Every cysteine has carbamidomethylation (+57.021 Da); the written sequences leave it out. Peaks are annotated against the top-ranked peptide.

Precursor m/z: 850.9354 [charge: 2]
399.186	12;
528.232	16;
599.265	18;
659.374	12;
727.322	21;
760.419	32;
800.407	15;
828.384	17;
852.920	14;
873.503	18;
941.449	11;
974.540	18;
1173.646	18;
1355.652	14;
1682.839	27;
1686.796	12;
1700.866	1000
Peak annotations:
y6	659.374
y7 +T	760.419
y8 +L	873.503
y9 +T	974.540
y11 +AQ	1173.646
y15(2+)	800.407
b4	399.186
b5 +E	528.232
b6 +A	599.265
b7 +Q	727.322
b8 +T	828.384
b9 +L	941.449
b13	1355.652
p	1700.866
ID: TPAEEAQTLTELAAQK
Match confidence: 99%
Molecular formula: C72H121N19O28
Theoretical neutral mass: 1699.8628 Da
Precursor error: -3.9 ppm
Intensity explained: 96%
Backbone bonds with an ion: 9 of 15
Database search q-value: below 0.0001
Protein: Letm1 RBD domain-containing protein (PDIGIT_LOCUS2231, A0A9W4U4E5)
Taxon: Periconia digitata

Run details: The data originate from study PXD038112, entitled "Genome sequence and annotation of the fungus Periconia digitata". The sample derives from Periconia digitata. The sample: strain: Y3 (CNCM I-4278); material: mycelium. The peptides result from digestion with trypsin. MS used: timsTOF Pro.